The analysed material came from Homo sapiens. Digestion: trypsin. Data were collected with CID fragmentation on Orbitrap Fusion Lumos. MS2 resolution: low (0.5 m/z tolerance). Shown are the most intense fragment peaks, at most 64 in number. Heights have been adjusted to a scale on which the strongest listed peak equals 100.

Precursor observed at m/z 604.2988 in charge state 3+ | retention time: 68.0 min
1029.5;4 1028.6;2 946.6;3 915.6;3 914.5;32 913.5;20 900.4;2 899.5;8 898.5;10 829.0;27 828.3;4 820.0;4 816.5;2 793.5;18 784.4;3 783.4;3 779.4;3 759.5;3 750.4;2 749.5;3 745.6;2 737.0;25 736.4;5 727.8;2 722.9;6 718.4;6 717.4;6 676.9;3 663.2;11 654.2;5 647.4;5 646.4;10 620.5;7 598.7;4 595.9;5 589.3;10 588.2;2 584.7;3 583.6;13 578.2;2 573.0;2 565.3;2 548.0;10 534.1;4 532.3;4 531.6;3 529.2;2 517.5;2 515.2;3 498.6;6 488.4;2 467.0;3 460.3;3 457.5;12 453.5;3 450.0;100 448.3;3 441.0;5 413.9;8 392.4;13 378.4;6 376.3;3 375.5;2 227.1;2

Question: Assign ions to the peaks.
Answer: 227.1 -> y2 +AH | 717.4 -> y6 | 816.5 -> y7 +V | 913.5 -> y8 +P | 457.5 -> y8(2+) | 1028.6 -> y9 +D | 583.6 -> y10(2+) +H | 460.3 -> b2 +[+229.1629]-TE | 646.4 -> b4 +GE | 783.4 -> b5 +H | 392.4 -> b5(2+) | 898.5 -> b6 +D | 450.0 -> b6(2+) | 548.0 -> b8(2+) +PV | 663.2 -> b10(2+) +TE | 736.4 -> b11(2+) +F | 589.3 -> b9-H2O(2+) | 647.4 -> b4+i

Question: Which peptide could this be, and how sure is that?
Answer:
1) [+229.1629]-TEGEHDPVTEFIAH	near certain

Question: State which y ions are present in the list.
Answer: y2, y6, y7, y8, y9 and y10.

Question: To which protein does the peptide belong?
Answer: Negative elongation factor C/D (NELFCD, Q8IXH7), residues 568 to 581.